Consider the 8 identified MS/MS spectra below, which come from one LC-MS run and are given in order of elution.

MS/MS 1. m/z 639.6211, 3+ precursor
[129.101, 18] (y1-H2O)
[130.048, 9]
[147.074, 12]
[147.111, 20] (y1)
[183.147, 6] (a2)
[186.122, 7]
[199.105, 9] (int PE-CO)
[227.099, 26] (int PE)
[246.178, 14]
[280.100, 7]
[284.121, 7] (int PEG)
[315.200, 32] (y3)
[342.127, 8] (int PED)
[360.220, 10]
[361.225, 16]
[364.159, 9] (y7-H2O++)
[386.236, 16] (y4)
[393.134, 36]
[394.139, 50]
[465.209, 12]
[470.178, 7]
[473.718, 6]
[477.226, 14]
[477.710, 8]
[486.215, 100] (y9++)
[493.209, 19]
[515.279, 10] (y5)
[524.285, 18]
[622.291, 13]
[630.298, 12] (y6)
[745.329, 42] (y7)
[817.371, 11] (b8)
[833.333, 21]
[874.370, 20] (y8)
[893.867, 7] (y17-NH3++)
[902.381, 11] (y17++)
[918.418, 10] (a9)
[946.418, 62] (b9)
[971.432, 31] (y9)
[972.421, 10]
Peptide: LPEHPEGGEPEDDEAPAK
Confidence in the match: 0.99
Precursor neutral mass: 1915.841 Da
Residues whose order the peaks leave open: P2-G8, P16-A17

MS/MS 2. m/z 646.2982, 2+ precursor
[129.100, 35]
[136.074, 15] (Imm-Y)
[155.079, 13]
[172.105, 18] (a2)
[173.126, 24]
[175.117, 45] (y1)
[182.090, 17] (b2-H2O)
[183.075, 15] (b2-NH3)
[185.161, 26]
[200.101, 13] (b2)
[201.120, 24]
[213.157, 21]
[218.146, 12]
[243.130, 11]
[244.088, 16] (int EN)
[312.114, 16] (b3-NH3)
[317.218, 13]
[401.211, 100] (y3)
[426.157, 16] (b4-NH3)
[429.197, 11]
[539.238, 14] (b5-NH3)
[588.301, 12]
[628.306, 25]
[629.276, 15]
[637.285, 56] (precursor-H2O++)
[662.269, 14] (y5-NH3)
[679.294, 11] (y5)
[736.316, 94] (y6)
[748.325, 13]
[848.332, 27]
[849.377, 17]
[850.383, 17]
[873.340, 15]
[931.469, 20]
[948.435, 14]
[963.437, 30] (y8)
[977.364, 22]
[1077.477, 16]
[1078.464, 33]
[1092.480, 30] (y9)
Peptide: QAENIGYDPER
Confidence in the match: 0.99
Precursor neutral mass: 1290.582 Da
Residues whose order the peaks leave open: Q1-A2, N4-I5, Y7-D8, P9-E10

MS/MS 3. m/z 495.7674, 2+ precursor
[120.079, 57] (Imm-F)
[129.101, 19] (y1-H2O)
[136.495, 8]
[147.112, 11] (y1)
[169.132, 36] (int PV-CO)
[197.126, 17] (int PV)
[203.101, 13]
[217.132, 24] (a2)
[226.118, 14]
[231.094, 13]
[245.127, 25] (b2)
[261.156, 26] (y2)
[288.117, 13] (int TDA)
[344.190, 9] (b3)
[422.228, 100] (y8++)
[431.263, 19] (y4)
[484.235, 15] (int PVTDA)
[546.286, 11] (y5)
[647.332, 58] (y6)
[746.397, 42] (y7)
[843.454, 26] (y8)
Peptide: FPVTDAVNK
Confidence in the match: 0.99
Precursor neutral mass: 989.520 Da
Residues whose order the peaks leave open: A6-V7

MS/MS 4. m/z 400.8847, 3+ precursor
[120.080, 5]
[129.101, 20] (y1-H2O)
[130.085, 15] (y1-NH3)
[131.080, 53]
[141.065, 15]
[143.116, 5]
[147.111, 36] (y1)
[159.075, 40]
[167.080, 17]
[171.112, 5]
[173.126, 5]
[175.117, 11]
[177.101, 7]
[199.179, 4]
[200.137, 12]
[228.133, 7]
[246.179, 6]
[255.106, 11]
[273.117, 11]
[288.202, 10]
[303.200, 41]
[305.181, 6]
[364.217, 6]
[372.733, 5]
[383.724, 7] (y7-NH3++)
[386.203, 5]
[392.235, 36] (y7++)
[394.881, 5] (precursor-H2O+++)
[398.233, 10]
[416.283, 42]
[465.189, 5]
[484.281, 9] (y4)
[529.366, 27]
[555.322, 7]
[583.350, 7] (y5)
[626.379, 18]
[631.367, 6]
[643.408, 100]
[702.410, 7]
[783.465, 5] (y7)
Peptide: QMGTSLVHSLK
Confidence in the match: 0.90
Precursor neutral mass: 1199.632 Da
Residues whose order the peaks leave open: Q1-T4, S5-L6, H8-L10

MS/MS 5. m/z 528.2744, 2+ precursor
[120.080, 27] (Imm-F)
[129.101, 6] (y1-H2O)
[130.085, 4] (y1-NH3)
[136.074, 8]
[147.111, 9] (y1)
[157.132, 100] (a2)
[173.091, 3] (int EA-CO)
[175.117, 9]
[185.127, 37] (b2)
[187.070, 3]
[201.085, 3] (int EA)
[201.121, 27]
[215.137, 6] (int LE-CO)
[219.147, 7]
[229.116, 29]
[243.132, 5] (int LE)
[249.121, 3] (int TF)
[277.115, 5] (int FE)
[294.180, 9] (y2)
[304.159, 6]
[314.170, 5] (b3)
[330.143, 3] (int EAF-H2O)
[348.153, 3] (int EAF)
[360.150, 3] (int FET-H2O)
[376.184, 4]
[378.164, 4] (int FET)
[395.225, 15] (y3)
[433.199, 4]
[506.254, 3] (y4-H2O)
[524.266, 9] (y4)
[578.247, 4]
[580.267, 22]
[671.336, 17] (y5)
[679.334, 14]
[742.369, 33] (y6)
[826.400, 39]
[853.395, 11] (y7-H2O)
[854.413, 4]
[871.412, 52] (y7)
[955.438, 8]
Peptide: ALEAFETFK
Confidence in the match: 0.99
Precursor neutral mass: 1054.534 Da
Residues whose order the peaks leave open: A1-L2

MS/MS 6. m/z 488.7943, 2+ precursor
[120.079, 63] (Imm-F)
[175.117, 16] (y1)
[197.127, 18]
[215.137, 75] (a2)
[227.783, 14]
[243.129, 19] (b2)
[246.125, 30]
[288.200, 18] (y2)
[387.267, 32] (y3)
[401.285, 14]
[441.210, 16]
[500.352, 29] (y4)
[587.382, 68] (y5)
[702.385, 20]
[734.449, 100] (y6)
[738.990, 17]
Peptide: EIFSLVLR
Confidence in the match: 0.99
Precursor neutral mass: 975.574 Da
Residues whose order the peaks leave open: E1-I2

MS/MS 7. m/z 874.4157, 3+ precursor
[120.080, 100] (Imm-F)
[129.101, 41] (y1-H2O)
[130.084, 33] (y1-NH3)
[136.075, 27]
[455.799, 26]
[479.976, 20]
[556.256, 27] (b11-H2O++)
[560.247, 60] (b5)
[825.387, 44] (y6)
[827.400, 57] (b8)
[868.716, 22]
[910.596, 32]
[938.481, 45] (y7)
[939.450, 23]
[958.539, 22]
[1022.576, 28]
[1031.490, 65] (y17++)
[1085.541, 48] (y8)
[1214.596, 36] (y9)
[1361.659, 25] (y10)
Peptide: KGDC[Carbamidomethyl]VPAVSQSMFEFLMDRFEK
Confidence in the match: 0.90
Precursor neutral mass: 2620.225 Da
Residues whose order the peaks leave open: K1-V5, P6-V8, S9-M12, M17-K22

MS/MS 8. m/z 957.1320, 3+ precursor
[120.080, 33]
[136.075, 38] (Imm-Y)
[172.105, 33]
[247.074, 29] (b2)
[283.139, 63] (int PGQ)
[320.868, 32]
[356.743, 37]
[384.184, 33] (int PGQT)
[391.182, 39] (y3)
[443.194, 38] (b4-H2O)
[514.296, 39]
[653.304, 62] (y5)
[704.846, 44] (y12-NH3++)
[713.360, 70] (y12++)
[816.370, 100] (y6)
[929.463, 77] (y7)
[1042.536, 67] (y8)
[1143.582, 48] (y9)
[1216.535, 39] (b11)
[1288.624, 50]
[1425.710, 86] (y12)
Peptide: MDLTVNGEQLDLDPGQTLIYYVDEK
Confidence in the match: 0.90
Precursor neutral mass: 2868.374 Da
Residues whose order the peaks leave open: M1-D2, L3-D11, L12-D13, P14-Q16, Y21-V22, D23-K25

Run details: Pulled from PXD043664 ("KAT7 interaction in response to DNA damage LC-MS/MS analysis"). Organism of origin: Homo sapiens. The sample: strain: HCT116; material: cells, KAT7 immunoprecipitate; extract: anti-KAT7 immunoprecipitation. Proteolysis: trypsin. Spectra from Orbitrap Exploris 480, fragmentation method HCD.